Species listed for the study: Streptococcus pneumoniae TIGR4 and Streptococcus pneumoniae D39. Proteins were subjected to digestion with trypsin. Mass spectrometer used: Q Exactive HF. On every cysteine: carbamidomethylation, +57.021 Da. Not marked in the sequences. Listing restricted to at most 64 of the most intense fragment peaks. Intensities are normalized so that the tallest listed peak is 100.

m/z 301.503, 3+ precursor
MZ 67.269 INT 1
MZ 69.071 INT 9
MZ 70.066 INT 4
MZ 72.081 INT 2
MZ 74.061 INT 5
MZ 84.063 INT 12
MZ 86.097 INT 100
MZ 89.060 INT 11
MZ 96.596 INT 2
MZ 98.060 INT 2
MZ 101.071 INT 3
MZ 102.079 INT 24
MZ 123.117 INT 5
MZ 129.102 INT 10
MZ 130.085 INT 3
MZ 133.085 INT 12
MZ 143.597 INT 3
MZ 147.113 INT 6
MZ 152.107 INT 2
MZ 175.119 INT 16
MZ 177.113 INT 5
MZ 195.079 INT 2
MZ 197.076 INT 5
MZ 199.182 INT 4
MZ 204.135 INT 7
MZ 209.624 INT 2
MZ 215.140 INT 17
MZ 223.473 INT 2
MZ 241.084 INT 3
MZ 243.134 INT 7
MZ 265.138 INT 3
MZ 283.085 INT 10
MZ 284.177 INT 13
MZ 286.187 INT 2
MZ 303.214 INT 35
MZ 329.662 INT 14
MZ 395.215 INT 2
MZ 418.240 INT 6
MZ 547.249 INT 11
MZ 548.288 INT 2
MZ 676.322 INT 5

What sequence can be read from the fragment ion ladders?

Precursor: m/z 301.503; charge: 3+; neutral mass: 901.487 Da.

Reading from the C-terminal end, the y series starts at water plus a proton (19.018):
y1 175.119: +156.101 = R
y2 303.214: +128.095 = K
y3 418.240: +115.026 = D
y5 676.322: +258.082 = a gap consistent with E + E
Subtracting the last y ion from MH+: 226.17 = a gap consistent with L/I + L/I

The steps fix [gap 226.17][gap 258.082]DKR, where a mass stands for residues that they leave open.

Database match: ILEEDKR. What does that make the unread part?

226.17 Da is IL, whose residues add up to 226.168.
258.082 Da is EE, whose residues add up to 258.085.
Whole peptide: calculated 901.487 Da, measured 901.487.

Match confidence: very high, 98%
What each peak is: imm L/I 86.10; y2 303.21; internal-LE-CO 215.14; y1 175.12; y5-H2O^2 329.66; internal-LE 243.13; y3 418.24; y5 676.32; a2 199.18; y2-NH3^2 143.60; y4-H2O^2 265.14; y2-NH3 286.19; y3^2 209.62